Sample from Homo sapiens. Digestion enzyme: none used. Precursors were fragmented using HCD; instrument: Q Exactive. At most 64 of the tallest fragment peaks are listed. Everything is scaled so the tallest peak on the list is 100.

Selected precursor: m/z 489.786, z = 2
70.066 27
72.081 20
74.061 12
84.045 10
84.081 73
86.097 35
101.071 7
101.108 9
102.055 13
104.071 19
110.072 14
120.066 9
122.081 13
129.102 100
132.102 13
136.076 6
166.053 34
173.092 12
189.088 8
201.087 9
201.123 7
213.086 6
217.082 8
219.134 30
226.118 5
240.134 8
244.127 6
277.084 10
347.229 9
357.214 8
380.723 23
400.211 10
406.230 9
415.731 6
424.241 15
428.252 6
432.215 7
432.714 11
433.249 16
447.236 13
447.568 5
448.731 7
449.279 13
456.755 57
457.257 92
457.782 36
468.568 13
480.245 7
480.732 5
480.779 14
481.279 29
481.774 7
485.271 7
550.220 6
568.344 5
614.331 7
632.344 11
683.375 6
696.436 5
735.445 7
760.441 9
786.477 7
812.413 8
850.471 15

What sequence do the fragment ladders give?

Precursor neutral mass is 977.557 Da (m/z 489.786, charge state 2+).

From the C-terminus, the y series, with water plus one proton (19.018) as its origin:
y1 132.102: +113.084 = L/I
y2 219.134: +87.032 = S
y3 347.229: +128.095 = K
y(n) 735.445: +388.216 = an unresolved gap
y(n) 850.471: +115.026 = D
Delta (MH+ - last y): 128.09 = K

b series, read from the N-terminus, beginning at a proton (1.007):
b2 244.127: +243.120 = a mass that would fit D + K, or G + W, or R + S
b(n) 632.344: +388.217 = an unresolved gap
b(n) 760.441: +128.097 = K
Last b ion to MH+ minus water: 200.11 = a mass that would fit L/I + S, or T + V

The steps fix KD<gap 388.217>KSL, where a mass stands for residues that they leave open. Any L could be I.

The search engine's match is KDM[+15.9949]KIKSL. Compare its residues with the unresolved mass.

M[+15.9949]KI weighs 388.214, for the gap of 388.217.
Its calculated mass is 977.558 Da, and the precursor gives 977.557.

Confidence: confident, 99%
Explained peaks: imm. K-NH3 at 84.08, imm. L/I at 86.10, a(1) at 101.11, y(1) at 132.10, y(2)-H2O at 201.12, y(2) at 219.13, b(2)-H2O at 226.12, b(2) at 244.13, y(3) at 347.23, b(6)^2 at 380.72, b(7)-NH3^2 at 415.73, b(7)^2 at 424.24, precursor-H2O^2 at 480.78, precursor-NH3^2 at 481.28, b(5)-CH4SO at 568.34, b(5)-H2O at 614.33, b(5) at 632.34, b(6)-CH4SO at 696.44, y(6) at 735.45, b(6) at 760.44, y(7)-CH4SO at 786.48, y(7) at 850.47
Further peaks fit a co-eluting peptide: KEVAGPTEM[+15.9949] [z=2] - y(1) at 166.05, b(3) at 357.21, b(4) at 428.25, b(5) at 485.27, y(5) at 550.22, b(7) at 683.38, b(8) at 812.41